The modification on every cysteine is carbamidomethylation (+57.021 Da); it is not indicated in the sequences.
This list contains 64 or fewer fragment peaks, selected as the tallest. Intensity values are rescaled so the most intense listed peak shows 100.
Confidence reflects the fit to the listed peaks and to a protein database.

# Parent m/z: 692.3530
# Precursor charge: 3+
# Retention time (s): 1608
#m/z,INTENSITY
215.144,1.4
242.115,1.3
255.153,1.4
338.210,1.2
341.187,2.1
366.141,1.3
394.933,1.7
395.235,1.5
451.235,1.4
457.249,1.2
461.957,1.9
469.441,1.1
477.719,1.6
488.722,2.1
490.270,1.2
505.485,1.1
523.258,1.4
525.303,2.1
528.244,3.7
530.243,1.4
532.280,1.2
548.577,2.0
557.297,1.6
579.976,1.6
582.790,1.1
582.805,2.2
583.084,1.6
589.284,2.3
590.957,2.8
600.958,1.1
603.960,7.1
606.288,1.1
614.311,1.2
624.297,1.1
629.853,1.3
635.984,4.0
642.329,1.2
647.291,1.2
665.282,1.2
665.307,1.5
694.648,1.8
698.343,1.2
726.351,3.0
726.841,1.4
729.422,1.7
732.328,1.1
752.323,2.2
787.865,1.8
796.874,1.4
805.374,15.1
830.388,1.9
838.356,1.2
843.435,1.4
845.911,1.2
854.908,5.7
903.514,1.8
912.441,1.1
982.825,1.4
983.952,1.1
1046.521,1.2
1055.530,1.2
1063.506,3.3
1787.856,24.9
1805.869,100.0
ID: GLVPVGTTGETPTLSHDEHK (prob. 0.90)
PTMs: none | Formula: C89H143N25O32 | Matched intensity: 67% | Bonds covered: 9 of 19 | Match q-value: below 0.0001 | Organism: Brucella abortus
Fragment matches: y4 528.24; y5 665.31; y6 752.32; y9 1063.51; y10++ 582.79; y13++ 726.35; y15++ 805.37; y16++ 854.91; y17 1805.87; y5-H2O 647.29; y9-H2O++ 523.26; y15-NH3++ 796.87; y16-H2O++ 845.91; y17-H2O 1787.86

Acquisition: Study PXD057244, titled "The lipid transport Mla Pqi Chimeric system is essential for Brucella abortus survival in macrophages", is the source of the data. Sample species: Brucella abortus. Sample details: material: cell lysate; extract: Strep-tag affinity pull-down of MpcA (MagStrep XT beads). Digestion protease: trypsin. For these measurements the instrument was timsTOF Pro.